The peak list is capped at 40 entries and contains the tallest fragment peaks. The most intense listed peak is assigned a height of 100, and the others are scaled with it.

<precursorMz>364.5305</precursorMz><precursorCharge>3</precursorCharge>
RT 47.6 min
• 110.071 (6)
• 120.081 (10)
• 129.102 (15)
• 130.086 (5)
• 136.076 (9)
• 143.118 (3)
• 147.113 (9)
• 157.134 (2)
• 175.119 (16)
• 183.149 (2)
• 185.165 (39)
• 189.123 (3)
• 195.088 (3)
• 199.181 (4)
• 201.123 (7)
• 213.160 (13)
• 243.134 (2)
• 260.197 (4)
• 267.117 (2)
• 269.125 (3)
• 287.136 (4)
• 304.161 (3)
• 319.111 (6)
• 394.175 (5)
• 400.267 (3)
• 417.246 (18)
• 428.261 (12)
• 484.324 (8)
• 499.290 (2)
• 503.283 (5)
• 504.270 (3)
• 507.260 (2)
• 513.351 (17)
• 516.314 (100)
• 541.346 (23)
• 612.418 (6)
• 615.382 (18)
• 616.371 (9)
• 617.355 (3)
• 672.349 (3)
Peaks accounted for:
m/z 129.10: y1-H2O+
m/z 130.09: y1-NH3+
m/z 147.11: y1+
m/z 201.12: a2+
m/z 394.18: y3+
m/z 507.26: y4+
Likeliest peptide: DIKVEIC[Carbamidomethyl]SK
Confidence: high
Mods: carbamidomethylation on C7; Chemical formula: C46H82N12O16S; Error: +0.4 ppm; Order not shown by the fragments: D1-E5, C7-S8

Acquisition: Digestion protease: trypsin. Run on Orbitrap Exploris 480.